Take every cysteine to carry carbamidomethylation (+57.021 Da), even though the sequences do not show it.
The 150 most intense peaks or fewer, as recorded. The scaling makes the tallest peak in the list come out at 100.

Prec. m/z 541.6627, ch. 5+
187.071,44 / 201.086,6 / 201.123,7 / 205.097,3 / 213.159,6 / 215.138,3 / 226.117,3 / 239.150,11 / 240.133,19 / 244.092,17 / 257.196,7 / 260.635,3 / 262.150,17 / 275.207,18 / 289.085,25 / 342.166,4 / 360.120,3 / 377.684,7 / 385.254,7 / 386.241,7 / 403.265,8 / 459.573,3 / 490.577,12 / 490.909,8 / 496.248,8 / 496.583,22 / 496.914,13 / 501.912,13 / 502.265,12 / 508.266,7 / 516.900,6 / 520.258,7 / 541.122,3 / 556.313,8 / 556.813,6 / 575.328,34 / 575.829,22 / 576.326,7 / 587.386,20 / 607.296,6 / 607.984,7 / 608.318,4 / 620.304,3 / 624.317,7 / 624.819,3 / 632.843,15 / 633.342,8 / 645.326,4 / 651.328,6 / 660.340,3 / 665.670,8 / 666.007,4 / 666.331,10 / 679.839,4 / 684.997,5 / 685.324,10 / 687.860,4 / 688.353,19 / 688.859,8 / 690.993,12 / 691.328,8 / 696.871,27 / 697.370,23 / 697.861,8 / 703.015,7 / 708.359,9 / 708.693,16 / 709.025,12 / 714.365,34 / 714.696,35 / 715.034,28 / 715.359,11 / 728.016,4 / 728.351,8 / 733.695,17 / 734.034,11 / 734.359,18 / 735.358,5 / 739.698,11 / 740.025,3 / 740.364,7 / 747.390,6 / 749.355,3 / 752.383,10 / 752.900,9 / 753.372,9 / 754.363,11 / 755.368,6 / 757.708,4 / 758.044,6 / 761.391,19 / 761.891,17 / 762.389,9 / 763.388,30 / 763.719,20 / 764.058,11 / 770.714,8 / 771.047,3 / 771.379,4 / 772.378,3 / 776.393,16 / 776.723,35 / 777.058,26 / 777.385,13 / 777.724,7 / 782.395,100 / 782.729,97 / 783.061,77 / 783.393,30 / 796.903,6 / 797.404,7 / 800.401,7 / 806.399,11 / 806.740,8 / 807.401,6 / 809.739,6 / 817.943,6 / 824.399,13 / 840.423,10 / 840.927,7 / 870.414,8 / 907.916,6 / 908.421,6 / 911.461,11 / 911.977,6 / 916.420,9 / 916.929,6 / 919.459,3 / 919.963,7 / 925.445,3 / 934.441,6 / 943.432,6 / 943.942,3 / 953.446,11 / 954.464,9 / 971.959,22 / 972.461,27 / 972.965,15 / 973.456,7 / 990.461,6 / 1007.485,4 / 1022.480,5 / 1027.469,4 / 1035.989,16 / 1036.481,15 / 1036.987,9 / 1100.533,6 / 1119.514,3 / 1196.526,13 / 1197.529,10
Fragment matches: {"275.207": "y2", "403.265": "y3", "575.328": "y9 2+", "632.843": "y10 2+", "696.871": "y11 2+", "761.391": "y12 2+", "796.903": "y13 2+", "840.423": "y14 2+", "919.459": "y16 2+", "714.365": "y18 3+", "763.388": "y19 3+", "782.395": "y20 3+", "289.085": "b2", "360.120": "b3", "257.196": "y2-H2O", "385.254": "y3-H2O", "386.241": "y3-NH3", "687.860": "y11-H2O 2+", "688.353": "y11-NH3 2+", "752.383": "y12-H2O 2+", "244.092": "internal DAG", "508.266": "internal GFFR", "575.829": "y9 2+ M+1", "576.326": "y9 2+ M+2", "633.342": "y10 2+ M+1", "688.859": "y11-NH3 2+ M+1", "697.370": "y11 2+ M+1", "714.696": "y18 3+ M+1", "715.034": "y18 3+ M+2", "761.891": "y12 2+ M+1", "762.389": "y12 2+ M+2", "763.719": "y19 3+ M+1", "764.058": "y19 3+ M+2", "782.729": "y20 3+ M+1", "783.061": "y20 3+ M+2", "783.393": "y20 3+ M+3", "797.404": "y13 2+ M+1", "840.927": "y14 2+ M+1", "919.963": "y16 2+ M+1"}
Candidate sequences:
1. [Acetyl]-MDAGFFRGTSAEQDNRFSNKQKK [very strong]
Modifications: acetylation on the N-terminus
Calculated mass: 2703.2823 Da
Precursor error: -1.9 ppm
Matched intensity: 45%
Order not fixed by the main ion series: M1-D2, F6-R7, G8-T9, N15-K20

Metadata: Organism: Homo sapiens. The digest was prepared with trypsin. Dissociation method: HCD.